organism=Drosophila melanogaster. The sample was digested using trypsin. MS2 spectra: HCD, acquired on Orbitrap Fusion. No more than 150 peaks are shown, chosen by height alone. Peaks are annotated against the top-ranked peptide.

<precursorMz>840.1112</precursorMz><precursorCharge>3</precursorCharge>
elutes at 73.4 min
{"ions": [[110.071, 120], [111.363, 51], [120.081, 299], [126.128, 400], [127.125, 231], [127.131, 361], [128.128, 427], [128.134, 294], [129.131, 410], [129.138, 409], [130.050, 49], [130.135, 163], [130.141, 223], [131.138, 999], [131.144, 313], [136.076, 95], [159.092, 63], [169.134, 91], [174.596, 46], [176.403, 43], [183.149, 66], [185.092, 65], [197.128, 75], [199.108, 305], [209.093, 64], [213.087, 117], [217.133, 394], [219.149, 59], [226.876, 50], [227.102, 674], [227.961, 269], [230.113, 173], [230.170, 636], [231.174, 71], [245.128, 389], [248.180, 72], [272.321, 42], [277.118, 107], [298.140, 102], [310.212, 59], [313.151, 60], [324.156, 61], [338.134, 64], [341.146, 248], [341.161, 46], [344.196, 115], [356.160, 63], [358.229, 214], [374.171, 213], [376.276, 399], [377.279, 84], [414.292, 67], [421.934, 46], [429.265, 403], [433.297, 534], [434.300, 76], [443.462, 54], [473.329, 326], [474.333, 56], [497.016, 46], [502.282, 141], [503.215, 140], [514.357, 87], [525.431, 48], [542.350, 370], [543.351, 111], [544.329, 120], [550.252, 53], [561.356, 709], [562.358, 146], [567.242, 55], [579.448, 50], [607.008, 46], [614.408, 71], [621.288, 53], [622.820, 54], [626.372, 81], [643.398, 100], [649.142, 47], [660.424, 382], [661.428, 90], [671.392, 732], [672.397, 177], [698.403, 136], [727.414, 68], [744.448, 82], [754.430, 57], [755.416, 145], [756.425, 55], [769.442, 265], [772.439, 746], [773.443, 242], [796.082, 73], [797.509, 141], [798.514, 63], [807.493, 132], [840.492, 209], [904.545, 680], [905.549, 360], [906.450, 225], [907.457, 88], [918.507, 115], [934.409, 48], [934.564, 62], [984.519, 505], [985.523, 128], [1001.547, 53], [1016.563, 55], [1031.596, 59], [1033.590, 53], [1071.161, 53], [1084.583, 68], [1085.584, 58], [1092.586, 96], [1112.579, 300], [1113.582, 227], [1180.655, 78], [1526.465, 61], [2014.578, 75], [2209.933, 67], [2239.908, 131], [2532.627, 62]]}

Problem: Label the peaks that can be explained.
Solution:
m/z 120.081: immonium F
m/z 126.128: tag reporter
m/z 127.125: tag reporter
m/z 127.131: tag reporter
m/z 128.128: tag reporter
m/z 128.134: tag reporter
m/z 129.131: tag reporter
m/z 129.138: tag reporter
m/z 130.135: tag reporter
m/z 130.141: tag reporter
m/z 131.138: tag reporter
m/z 131.144: tag reporter
m/z 185.092: internal PD-CO
m/z 199.108: internal TP
m/z 209.093: internal PE-H2O
m/z 213.087: internal PD
m/z 217.133: internal PF-CO
m/z 227.102: internal PE
m/z 230.170: cleaved tag
m/z 231.174: cleaved tag isotope
m/z 245.128: internal PF
m/z 277.118: internal EF
m/z 341.146: internal PDQ
m/z 344.196: internal PFV
m/z 356.160: internal PEF-H2O
m/z 358.229: b1
m/z 374.171: internal PEF
m/z 376.276: y1
m/z 377.279: y1 isotope
m/z 429.265: b2
m/z 433.297: y2
m/z 434.300: y2 isotope
m/z 503.215: internal PEFE
m/z 514.357: a3
m/z 542.350: b3
m/z 543.351: b3 isotope
m/z 544.329: y3-NH3
m/z 561.356: y3
m/z 562.358: y3 isotope
m/z 567.242: internal PDQPE
m/z 643.398: y4-NH3
m/z 660.424: y4
m/z 661.428: y4 isotope
m/z 671.392: b4
m/z 672.397: b4 isotope
m/z 744.448: a5
m/z 754.430: b5-H2O
m/z 755.416: b5-NH3
m/z 756.425: b5-NH3 isotope
m/z 772.439: b5
m/z 773.443: b5 isotope
m/z 807.493: y5
m/z 904.545: y6
m/z 905.549: y6 isotope
m/z 984.519: b7
m/z 985.523: b7 isotope
m/z 1016.563: y7-NH3
m/z 1033.590: y7
m/z 1084.583: a8
m/z 1085.584: a8 isotope
m/z 1112.579: b8
m/z 1113.582: b8 isotope
m/z 1180.655: y8

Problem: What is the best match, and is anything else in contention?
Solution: (+229.16)-QAIETPDQPEFEPFVQGK(+229.16), almost certain

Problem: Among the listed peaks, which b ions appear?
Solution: b1, b2, b3, b4, b5, b7 and b8.